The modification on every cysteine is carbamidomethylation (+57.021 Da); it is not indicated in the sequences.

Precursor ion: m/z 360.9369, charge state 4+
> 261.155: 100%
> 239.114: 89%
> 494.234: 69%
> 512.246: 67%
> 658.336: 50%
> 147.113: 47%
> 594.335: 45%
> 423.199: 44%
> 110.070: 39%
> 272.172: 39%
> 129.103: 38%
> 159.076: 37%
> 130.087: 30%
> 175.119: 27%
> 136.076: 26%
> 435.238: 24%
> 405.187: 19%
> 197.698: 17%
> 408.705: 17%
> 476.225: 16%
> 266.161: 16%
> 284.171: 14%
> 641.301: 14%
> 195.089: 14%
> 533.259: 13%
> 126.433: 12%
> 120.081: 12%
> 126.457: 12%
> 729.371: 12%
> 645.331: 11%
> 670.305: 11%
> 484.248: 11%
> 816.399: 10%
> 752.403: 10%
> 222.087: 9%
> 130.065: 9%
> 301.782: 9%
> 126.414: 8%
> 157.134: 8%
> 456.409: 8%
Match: THTTAISANM(+15.99)LHK
Confidence: 99%
Other candidates: nothing close
Modifications: oxidation on M10
Molecular formula: C60H101N19O20S
Monoisotopic mass: 1439.7191 Da
Error: -0.4 ppm
Cleavages seen: 7 of 12
Marked peaks: {"110.070": "immonium H", "129.103": "y(1)-H2O", "130.087": "y(1)-NH3", "147.113": "y(1)", "159.076": "SA internal", "239.114": "b(2)", "266.161": "y(2)-H2O", "284.171": "y(2)", "408.705": "y(7)^2", "423.199": "b(4)-H2O", "484.248": "a(5)", "494.234": "b(5)-H2O", "512.246": "b(5)", "594.335": "y(5)-CH4SO", "641.301": "y(5)-NH3", "658.336": "y(5)", "729.371": "y(6)", "752.403": "y(7)-CH4SO", "816.399": "y(7)"}

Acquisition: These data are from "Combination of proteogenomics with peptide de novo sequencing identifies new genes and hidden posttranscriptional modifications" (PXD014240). Origin (species): Sordaria macrospora. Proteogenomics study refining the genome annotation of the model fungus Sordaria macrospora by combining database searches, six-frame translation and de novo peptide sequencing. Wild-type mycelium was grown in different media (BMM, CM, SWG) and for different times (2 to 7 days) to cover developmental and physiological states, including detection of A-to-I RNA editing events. Sample details: strain: R19027 (wild type); genotype: wild type; genome: PRJNA391581; material: mycelium; time: 7 days; medium: BMM liquid medium; method: trypsin digestion, pH 8. Enzyme: trypsin.